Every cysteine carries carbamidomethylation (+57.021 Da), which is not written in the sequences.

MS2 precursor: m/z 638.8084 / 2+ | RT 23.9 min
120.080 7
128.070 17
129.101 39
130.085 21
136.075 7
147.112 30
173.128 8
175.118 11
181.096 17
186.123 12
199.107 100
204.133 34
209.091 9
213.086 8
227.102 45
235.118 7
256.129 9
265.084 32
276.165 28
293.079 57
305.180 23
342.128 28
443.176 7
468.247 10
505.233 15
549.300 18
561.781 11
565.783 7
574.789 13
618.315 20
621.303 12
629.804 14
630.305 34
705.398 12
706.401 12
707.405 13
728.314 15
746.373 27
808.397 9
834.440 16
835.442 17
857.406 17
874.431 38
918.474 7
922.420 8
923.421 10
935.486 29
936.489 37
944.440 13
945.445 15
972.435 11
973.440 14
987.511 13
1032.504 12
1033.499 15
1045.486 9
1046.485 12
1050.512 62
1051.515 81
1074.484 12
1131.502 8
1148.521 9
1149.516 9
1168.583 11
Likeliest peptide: (+26)-EADTERPFTGK
Estimated confidence: 85%
PTMs: an acetaldehyde adduct on the N-terminus
Monoisotopic mass: 1275.6095 Da
Precursor error: -5.7 ppm
Backbone bonds with an ion: 8 of 10
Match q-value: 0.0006
Protein's organism: Flavobacterium johnsoniae
Neutral mass: 1275.602 Da
Peak annotations:
| m/z | ion |
|---|---|
| 120.08 | imm(F) |
| 128.07 | a1 |
| 129.10 | y1-H2O |
| 130.09 | y1-NH3 |
| 147.11 | y1 |
| 186.12 | y2-H2O |
| 199.11 | a2 |
| 204.13 | y2 |
| 209.09 | b2-H2O |
| 227.10 | b2 |
| 305.18 | y3 |
| 342.13 | b3 |
| 443.18 | b4 |
| 468.25 | y8²⁺ |
| 549.30 | y5 |
| 629.80 | precursor-H2O²⁺ |
| 705.40 | y6 |
| 728.31 | b6 |
| 834.44 | y7 |
| 835.44 | y7 isotope |
| 935.49 | y8 |
| 944.44 | a8 |
| 945.45 | a8 isotope |
| 972.44 | b8 |
| 1032.50 | y9-H2O |
| 1033.50 | y9-NH3 |
| 1050.51 | y9 |
| 1051.52 | y9 isotope |

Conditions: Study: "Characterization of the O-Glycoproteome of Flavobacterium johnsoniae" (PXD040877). organism=Flavobacterium johnsoniae UW101. Recorded for this sample: strain: UW101; material: soluble fraction; extract: SDS-PAGE gel bands, trypsin digest. Digestion was done with trypsin. The peptides were measured on Orbitrap Fusion Lumos.